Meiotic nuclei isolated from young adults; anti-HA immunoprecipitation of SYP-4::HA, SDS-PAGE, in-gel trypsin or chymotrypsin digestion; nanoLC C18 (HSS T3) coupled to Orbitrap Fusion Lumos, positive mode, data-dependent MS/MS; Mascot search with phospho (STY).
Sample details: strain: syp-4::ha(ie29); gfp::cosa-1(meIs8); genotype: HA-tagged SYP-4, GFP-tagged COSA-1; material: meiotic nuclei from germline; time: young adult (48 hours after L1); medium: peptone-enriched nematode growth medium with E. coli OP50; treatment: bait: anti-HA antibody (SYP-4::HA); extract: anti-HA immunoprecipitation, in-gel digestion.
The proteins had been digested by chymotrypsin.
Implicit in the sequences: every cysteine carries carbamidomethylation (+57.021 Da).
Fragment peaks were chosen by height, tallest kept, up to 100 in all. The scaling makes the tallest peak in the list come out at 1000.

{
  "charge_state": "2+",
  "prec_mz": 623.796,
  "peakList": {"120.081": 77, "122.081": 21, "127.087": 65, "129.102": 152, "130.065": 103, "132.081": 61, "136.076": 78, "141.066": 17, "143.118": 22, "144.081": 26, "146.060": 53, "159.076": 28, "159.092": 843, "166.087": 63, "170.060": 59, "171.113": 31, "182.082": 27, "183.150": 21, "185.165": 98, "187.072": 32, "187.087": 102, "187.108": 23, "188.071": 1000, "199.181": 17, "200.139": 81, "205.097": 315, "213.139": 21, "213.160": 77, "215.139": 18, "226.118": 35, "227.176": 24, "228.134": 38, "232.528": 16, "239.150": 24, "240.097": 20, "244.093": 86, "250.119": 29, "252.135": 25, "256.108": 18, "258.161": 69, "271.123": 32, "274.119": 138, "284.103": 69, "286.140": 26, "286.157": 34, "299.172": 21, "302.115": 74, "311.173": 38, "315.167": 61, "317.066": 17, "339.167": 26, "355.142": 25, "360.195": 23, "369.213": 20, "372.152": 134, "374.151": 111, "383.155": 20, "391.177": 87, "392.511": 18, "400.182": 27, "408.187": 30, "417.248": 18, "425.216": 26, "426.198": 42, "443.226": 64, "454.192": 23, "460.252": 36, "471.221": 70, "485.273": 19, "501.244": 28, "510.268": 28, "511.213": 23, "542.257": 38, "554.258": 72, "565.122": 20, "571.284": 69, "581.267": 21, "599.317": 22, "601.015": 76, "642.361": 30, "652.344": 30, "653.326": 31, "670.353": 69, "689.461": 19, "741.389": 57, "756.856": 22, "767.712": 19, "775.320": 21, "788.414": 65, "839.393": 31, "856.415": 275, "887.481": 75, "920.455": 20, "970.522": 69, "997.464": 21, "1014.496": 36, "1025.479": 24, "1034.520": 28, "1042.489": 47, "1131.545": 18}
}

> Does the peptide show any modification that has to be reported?
Nope.

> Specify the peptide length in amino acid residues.
The peptide is 10 residues long.

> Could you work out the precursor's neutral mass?
With 1.00728 as the proton mass, (m/z − 1.00728) × 2 = 1245.577 Da.

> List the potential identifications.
{"AKDQQVADWW": "firm"}

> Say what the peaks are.
159.092 [imm W] | 187.087 [y1-H2O+] | 200.139 [b2+] | 205.097 [y1+] | 286.140 [internal VAD] | 299.172 [internal QVA] | 315.167 [b3+] | 372.152 [internal DQQ] | 391.177 [y2+] | 425.216 [b4-H2O+] | 426.198 [b4-NH3+] | 443.226 [b4+] | 471.221 [internal DQQV] | 554.258 [b5-NH3+] | 571.284 [b5+] | 642.361 [a6+] | 652.344 [b6-H2O+] | 653.326 [b6-NH3+] | 670.353 [b6+] | 741.389 [b7+] | 839.393 [b8-NH3+] | 856.415 [b8+] | 1014.496 [a9+] | 1042.489 [b9+]